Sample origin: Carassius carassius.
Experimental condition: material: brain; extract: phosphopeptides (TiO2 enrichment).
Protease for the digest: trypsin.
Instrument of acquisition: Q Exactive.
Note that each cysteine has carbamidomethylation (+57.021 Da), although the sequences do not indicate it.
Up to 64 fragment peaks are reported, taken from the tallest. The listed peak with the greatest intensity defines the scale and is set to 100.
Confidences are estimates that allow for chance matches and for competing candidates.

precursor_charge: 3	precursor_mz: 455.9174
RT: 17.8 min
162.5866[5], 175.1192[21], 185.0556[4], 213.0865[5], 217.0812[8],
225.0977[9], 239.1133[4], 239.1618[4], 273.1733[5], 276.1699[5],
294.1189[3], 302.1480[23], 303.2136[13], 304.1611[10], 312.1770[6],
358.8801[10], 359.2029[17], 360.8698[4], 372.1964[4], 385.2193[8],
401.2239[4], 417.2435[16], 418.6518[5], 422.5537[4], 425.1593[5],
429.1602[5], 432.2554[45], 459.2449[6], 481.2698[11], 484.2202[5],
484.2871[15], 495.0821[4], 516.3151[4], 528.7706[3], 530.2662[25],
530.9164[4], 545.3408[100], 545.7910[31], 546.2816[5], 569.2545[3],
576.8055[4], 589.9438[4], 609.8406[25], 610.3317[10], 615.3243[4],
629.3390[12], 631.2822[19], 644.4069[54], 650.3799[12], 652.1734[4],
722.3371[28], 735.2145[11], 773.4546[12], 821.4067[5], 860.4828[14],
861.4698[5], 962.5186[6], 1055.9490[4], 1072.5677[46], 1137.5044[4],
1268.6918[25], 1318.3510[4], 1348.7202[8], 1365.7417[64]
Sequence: FKETSEVLERK
Confidence in the match: near certain
Monoisotopic mass: 1364.7300 Da
Intensity explained: 56%
Backbone bonds with an ion: 10 of 10
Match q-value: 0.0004
Measured neutral mass: 1364.730 Da
Peak annotations:
217.0812,internal SE
273.1733,y4++
276.1699,b2
303.2136,y2
432.2554,y3
481.2698,y8++
545.3408,y4
545.7910,y9++
609.8406,y10++
610.3317,b10++
644.4069,y5
722.3371,b6
773.4546,y6
821.4067,b7
860.4828,y7
1072.5677,y9-H2O
1365.7417,precursor